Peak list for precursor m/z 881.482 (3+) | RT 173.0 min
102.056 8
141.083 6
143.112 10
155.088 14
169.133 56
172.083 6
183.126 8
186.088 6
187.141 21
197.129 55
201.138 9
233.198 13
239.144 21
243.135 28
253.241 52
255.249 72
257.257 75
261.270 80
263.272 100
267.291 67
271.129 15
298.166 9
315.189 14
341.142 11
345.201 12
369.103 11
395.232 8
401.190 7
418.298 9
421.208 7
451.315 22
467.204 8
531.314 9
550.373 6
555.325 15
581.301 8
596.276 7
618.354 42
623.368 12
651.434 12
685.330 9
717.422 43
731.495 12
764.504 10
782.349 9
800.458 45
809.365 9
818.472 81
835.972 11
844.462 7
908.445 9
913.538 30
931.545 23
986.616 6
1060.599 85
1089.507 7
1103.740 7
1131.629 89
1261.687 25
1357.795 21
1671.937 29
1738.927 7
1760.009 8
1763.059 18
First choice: [TMTpro]-AQNVTLEAILQNATSDNPVVQL
ID confidence: fairly confident
Cleavages seen: 7 of 21 | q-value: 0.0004 | Peptide ends: one end was not made by the enzyme | Residues whose order the peaks leave open: A1-N3, Q11-L22
Labelled peaks:
ion	m/z
b3	618.354
b4	717.422
b5	818.472
b6	931.545
b7	1060.599
b8	1131.629
b10	1357.795
y2-17	243.135
b5-18	800.458
b6-18	913.538
Imm-E	102.056

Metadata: This sample is of Cricetulus griseus origin. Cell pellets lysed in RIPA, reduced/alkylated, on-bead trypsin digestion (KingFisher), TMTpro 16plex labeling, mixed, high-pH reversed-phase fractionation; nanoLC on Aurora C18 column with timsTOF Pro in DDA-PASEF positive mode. Experimental condition: run type: fraction series; strain: CHO-K1 GS; material: cells; extract: tryptic peptides, high pH reversed-phase fraction; fraction: fraction 3. Protein cleavage by trypsin. Instrument = timsTOF Pro.